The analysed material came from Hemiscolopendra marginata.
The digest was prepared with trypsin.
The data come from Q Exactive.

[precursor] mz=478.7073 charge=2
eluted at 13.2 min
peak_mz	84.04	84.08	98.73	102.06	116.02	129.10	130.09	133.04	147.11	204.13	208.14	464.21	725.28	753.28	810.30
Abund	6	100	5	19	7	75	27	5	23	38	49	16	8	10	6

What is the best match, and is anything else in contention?
* RFC(+57.02)C(+57.02)EGK	near certain, 98%

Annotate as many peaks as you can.
E-H2O immonium at 84.04; K-NH3 immonium at 84.08; E immonium at 102.06; y1-H2O at 129.10; y1-NH3 at 130.09; C(cam) immonium at 133.04; y1 at 147.11; y2 at 204.13; b3 at 464.21; a5 at 725.28; b5 at 753.28; b6 at 810.30

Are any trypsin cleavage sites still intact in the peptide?
1 skipped, after R1.